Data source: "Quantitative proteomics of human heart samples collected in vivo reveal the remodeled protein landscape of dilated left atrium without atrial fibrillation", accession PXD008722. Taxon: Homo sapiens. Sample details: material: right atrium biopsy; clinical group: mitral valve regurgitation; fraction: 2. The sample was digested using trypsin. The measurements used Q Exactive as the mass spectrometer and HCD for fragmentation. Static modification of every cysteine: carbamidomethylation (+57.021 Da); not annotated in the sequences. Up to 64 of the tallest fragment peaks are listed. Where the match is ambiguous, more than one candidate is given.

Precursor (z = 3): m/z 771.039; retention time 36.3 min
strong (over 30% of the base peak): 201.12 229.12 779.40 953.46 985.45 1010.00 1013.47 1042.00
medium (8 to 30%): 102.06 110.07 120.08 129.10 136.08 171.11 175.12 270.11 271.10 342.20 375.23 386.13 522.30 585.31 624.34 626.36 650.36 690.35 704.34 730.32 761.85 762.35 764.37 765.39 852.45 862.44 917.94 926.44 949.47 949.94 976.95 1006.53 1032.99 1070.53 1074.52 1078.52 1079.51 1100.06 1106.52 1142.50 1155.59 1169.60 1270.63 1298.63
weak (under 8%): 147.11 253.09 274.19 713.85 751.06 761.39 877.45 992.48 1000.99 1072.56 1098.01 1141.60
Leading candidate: VELAGRPEPGYESM[Oxidation]EQFTVR [0.99]
Elemental formula: C100H155N27O34S | Cleavages seen: 16 of 19 | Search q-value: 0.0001 | From protein: Tripartite motif-containing protein 54 (TRIM54, Q9BYV2) | Location: 296-315 | Taxon: Homo sapiens | Observed mass: 2310.095 Da | Residues the ladder does not order: G5-R6, P7-E8, P9-G10
Annotated peaks:
imm(E)	102.06
imm(F)	120.08
imm(Y)	136.08
y1	175.12
a2	201.12
b2	229.12
y2	274.19
b3	342.20
y3	375.23
y4	522.30
b6	626.36
y5	650.36
y12++	730.32
y6-H2O	761.39
y6	779.40
b8	852.45
y7-CH4SO	862.44
y16-CH4SO++	917.94
y7	926.44
y8-CH4SO	949.47
y16++	949.94
y17-CH4SO++	953.46
y17-NH3++	976.95
y17++	985.45
b10	1006.53
y18-CH4SO++	1010.00
y8	1013.47
y18-H2O++	1032.99
y18++	1042.00
y19-CH4SO++	1074.52
y9-CH4SO	1078.52
y9-CH4SO isotope	1079.51
y19-NH3++	1098.01
y19++	1106.52
a11	1141.60
b11	1169.60
b12	1298.63